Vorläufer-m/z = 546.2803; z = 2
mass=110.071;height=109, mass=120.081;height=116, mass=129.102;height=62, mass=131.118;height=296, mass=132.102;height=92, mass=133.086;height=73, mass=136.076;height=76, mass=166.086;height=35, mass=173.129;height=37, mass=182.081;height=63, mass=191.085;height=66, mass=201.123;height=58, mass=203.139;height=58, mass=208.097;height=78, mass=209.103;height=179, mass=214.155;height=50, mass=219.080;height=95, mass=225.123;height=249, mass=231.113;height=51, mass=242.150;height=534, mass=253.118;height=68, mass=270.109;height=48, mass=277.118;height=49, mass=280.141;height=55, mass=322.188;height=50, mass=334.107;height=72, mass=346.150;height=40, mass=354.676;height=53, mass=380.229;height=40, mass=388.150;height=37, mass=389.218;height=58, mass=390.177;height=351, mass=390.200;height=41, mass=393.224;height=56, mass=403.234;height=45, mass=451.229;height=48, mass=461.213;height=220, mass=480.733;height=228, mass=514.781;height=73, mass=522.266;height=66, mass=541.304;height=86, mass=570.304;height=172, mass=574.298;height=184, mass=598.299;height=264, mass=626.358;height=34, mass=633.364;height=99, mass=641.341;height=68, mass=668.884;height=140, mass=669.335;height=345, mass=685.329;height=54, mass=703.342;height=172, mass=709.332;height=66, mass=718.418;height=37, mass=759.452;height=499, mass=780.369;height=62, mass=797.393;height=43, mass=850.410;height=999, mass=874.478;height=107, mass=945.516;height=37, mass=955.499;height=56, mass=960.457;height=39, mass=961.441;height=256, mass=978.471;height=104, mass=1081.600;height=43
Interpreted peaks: 182.081: y(1) +Y | 253.118: y(2) +A | 390.177: y(3) +H | 461.213: y(4) +A | 231.113: y(4)(2+) | 574.298: y(5) +I | 703.342: y(6) +E | 850.410: y(7) +F | 978.471: y(8) +Q | 242.150: b(2) +IQ | 389.218: b(3) +F | 685.329: y(6)-H2O | 960.457: y(8)-H2O | 961.441: y(8)-NH3 | 480.733: y(8)-H2O(2+) | 225.123: b(2)-NH3 | 214.155: a(2) | 209.103: int AH | 277.118: int FE | 280.141: int AHA | 322.188: int IAH | 390.200: int FEI | 393.224: int IAHA | 451.229: int EIAH | 110.071: immonium H | 120.081: immonium F | 136.076: immonium Y
Proposed peptides:
* IQFEIAHAY (prob. 0.99)
Mods: none
Elemental formula: C52H74N12O14
Theoretical neutral mass: 1090.5447 Da
Protein match: KIF-binding protein (KIFBP, Q96EK5)
Position in protein: 473-481

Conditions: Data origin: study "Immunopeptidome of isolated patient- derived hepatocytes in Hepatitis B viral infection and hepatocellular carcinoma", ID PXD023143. The specimen is from Homo sapiens. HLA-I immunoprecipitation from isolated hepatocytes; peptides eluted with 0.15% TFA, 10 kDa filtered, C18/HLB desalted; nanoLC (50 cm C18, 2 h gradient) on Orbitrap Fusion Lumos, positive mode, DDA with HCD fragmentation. Sample conditions: extract: HLA-I bound peptides (immunoprecipitation). These are peptides measured without any protease digest. The instrument in this experiment was Orbitrap Fusion Lumos; ions were fragmented by HCD.